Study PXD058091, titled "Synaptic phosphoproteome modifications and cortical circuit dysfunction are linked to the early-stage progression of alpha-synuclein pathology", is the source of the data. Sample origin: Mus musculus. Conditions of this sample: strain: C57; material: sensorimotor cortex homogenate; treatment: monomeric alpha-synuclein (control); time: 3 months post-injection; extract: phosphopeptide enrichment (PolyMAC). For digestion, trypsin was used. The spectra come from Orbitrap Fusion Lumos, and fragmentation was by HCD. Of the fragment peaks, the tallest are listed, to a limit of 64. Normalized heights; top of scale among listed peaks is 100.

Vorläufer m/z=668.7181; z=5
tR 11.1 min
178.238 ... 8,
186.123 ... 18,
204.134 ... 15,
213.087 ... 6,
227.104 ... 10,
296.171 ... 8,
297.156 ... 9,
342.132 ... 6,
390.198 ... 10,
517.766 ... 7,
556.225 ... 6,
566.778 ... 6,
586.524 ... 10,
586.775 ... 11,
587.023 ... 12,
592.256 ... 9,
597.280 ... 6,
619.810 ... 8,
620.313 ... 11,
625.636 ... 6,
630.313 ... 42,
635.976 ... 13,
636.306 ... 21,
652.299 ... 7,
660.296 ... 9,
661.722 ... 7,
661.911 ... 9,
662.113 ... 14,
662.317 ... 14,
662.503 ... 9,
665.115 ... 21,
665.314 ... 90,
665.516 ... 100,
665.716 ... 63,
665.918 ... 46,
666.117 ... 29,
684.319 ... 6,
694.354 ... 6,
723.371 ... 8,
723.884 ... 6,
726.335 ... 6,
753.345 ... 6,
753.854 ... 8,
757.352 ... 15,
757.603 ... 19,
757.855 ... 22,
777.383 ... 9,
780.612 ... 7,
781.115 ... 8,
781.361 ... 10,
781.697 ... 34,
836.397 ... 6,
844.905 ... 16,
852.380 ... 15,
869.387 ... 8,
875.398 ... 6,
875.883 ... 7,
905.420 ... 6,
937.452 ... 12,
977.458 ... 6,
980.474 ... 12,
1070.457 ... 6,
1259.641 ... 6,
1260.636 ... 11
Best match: QGKPEEEAKPDEQGQDEGKPEKQGKSDGEGK, probable
Modifications: none | Formula: C136H219N41O57 | Explained intensity: 61%
Peak identities:
* 186.123 = y2-H2O
* 204.134 = y2
* 296.171 = b3-H2O
* 297.156 = b3-NH3
* 390.198 = y4
* 556.225 = int. PEEEA
* 592.256 = y6
* 630.313 = y12++
* 652.299 = b6-NH3
* 665.115 = p-H2O^5
* 665.314 = p-NH3^5
* 665.516 = p-NH3^5 M+1
* 665.716 = p-NH3^5 M+2
* 665.918 = p-NH3^5 M+3
* 684.319 = int. PEEEAK
* 694.354 = y13++
* 753.345 = b14-H2O++
* 777.383 = y8
* 781.697 = y22+++
* 836.397 = y16-NH3++
* 844.905 = y16++
* 852.380 = b8-NH3
* 869.387 = b8
* 875.398 = b16-NH3++
* 905.420 = y9
* 937.452 = y18++
* 980.474 = b9-NH3
* 1259.641 = y12